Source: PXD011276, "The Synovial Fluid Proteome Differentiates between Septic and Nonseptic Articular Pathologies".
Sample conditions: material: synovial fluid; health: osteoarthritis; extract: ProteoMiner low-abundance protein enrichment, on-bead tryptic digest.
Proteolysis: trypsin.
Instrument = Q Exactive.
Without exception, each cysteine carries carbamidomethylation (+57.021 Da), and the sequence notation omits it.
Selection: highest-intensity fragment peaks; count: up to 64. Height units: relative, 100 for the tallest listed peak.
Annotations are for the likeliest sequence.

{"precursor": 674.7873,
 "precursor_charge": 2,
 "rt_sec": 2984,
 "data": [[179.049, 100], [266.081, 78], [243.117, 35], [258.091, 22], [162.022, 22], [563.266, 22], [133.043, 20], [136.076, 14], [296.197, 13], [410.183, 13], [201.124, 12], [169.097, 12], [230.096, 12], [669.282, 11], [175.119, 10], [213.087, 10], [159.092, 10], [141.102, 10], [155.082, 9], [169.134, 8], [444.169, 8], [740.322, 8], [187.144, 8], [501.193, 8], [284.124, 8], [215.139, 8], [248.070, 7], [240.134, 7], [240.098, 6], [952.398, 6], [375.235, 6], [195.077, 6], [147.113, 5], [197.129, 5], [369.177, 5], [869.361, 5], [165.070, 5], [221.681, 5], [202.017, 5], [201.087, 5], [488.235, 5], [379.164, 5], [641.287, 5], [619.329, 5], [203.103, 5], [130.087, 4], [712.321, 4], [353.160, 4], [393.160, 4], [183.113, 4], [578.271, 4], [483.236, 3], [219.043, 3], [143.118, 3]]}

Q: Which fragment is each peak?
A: 179.05: y1 +C | 266.08: y2 +S | 379.16: y3 +L | 258.09: b2 +PC | 444.17: b3 +W | 501.19: b4 +G | 669.28: b6 +PA | 740.32: b7 +A | 869.36: b8 +E | 248.07: y2-H2O | 952.40: b9-H2O | 230.10: a2 | 641.29: a6 | 712.32: a7 | 141.10: int PA-CO | 155.08: int GP | 169.10: int PA | 183.11: int LS-H2O | 187.14: int TL-CO | 197.13: int TL-H2O | 201.09: int AE | 201.12: int LS | 215.14: int TL | 240.13: int PAA | 369.18: int PAAE | 133.04: Imm-C(cam) | 159.09: Imm-W

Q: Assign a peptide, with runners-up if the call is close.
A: PCWGPAAETLSC
Match confidence: 0.99

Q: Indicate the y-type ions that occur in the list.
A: y1, y2 and y3.